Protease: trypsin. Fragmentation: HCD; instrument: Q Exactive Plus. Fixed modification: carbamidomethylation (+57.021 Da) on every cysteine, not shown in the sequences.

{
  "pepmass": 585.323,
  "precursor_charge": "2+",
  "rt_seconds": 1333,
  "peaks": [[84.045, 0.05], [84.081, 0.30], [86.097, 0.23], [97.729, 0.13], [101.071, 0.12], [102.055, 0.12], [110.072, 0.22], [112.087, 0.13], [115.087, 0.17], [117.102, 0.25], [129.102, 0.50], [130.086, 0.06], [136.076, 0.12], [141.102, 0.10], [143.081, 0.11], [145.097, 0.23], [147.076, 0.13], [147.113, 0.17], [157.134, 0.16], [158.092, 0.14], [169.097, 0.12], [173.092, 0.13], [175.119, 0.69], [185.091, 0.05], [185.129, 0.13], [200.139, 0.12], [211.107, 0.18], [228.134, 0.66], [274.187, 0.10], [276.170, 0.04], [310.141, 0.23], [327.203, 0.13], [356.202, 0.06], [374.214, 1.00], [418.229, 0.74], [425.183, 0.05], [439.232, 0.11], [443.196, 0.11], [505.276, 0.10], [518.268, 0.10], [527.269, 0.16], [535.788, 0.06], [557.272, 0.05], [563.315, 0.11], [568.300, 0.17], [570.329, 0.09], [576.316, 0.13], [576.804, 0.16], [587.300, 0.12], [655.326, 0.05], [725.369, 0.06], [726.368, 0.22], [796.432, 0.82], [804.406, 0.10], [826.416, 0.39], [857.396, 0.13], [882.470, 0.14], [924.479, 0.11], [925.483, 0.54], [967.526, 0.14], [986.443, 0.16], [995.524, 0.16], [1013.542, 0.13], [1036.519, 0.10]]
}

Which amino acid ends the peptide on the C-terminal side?
It is arginine (R).

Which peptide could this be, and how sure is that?
VQVTRPDQAR
ID confidence: 99%
Other possibilities: -

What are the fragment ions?
immonium Q-NH3 = 84.045, immonium Q = 101.071, immonium R-NH3 = 112.087, y1-NH3 = 158.092, y1 = 175.119, a2 = 200.139, b2-NH3 = 211.107, b2 = 228.134, b3 = 327.203, y3-H2O = 356.202, y3 = 374.214, y9^2 = 535.788, p-H2O^2 = 576.316, p-NH3^2 = 576.804, y6-NH3 = 725.369, b7 = 796.432, y7-NH3 = 826.416, y8-NH3 = 925.483, a9 = 967.526, b9 = 995.524

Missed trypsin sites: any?
Count: 0.